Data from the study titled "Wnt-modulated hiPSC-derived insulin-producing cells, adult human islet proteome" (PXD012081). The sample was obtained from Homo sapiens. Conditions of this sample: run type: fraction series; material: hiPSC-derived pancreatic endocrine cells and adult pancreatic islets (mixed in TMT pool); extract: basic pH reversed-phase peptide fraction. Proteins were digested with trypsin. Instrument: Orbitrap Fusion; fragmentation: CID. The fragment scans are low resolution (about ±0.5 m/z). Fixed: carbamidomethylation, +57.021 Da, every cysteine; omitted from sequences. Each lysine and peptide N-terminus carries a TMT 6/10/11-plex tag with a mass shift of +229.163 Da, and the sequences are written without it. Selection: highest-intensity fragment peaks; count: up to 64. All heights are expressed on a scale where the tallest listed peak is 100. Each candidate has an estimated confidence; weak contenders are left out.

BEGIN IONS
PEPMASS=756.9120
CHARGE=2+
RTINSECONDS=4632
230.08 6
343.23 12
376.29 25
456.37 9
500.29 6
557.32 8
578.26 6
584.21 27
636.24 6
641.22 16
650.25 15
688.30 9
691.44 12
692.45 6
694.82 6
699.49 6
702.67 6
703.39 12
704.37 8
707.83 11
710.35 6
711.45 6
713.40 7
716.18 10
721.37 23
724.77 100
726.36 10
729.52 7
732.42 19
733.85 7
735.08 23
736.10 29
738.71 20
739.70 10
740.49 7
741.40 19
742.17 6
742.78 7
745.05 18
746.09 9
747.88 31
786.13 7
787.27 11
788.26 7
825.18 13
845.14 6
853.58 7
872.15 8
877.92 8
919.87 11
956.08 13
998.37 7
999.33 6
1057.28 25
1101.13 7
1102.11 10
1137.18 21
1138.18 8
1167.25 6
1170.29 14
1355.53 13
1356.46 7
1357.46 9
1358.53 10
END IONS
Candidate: LLTMSCSDK
Confidence: 99%
Runners-up: none close
Modifications: only the fixed ones; Chemical formula: C58[13C]8H115N13[15N]2O20S2; Theoretical neutral mass: 1511.8093 Da; Error: +0.1 ppm; Source protein: Double-stranded RNA-specific editase 1 (ADARB1, P78563); Protein positions: 551-559; Observed mass: 1511.809 Da
Interpreted peaks: 343.23 -> b1, 376.29 -> y1, 456.37 -> b2, 557.32 -> b3, 578.26 -> y3, 688.30 -> b4, 747.88 -> precursor-H2O++, 825.18 -> y5, 956.08 -> y6, 1057.28 -> y7, 1137.18 -> b8, 1138.18 -> b8 M+1, 1170.29 -> y8